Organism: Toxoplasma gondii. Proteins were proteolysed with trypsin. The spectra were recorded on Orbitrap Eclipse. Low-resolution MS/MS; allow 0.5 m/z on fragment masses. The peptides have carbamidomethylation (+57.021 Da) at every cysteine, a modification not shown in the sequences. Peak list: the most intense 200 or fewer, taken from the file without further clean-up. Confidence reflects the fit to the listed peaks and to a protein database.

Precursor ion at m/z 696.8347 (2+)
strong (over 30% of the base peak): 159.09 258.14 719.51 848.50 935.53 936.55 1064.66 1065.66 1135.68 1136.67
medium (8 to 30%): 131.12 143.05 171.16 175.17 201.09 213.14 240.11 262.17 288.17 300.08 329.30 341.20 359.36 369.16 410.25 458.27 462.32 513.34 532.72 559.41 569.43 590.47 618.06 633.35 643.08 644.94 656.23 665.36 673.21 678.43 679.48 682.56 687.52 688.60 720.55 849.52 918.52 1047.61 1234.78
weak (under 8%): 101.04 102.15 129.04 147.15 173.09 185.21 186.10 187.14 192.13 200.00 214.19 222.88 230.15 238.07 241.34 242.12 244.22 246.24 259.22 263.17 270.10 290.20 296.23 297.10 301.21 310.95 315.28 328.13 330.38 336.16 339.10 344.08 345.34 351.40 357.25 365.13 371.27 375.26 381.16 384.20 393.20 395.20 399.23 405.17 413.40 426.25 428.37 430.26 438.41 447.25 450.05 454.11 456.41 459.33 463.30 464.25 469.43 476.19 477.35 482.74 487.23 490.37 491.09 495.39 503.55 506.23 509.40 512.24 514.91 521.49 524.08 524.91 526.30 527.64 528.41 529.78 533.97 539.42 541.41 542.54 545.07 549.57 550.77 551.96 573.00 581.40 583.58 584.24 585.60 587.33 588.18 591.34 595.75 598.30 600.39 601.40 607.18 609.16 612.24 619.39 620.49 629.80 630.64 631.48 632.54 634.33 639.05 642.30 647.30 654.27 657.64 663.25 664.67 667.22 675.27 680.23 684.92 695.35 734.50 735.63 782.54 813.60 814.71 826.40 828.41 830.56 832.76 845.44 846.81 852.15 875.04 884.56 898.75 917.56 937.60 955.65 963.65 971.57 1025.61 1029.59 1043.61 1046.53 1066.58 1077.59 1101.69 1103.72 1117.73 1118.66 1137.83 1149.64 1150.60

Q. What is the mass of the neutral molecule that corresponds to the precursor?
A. It comes to 1391.655 Da, via (m/z − 1.00728) × 2.

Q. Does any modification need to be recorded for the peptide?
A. The answer is no.

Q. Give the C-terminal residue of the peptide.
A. Arginine (R)

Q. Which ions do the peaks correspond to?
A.
mz,ion
175.17,y(1) +R
262.17,y(2) +S
375.26,y(3) +L
462.32,y(4) +S
590.47,y(5) +Q
719.51,y(6) +E
848.50,y(7) +E
935.53,y(8) +S
1064.66,y(9) +E
1135.68,y(10) +A
1234.78,y(11) +V
618.06,y(11)(2+)
159.09,b(2) +SA
258.14,b(3) +V
329.30,b(4) +A
458.27,b(5) +E
918.52,y(8)-NH3
1047.61,y(9)-NH3
240.11,b(3)-H2O
656.23,b(7)-H2O
131.12,a(2)
463.30,y(4) 13C
591.34,y(5) 13C
720.55,y(6) 13C
849.52,y(7) 13C
936.55,y(8) 13C
1065.66,y(9) 13C
1136.67,y(10) 13C

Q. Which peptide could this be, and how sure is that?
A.
#1 SAVAESEEQSLSR (secure)

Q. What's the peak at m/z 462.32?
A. m/z 462.32 represents y(4), namely the last 4 residues (SLSR), charge 1+.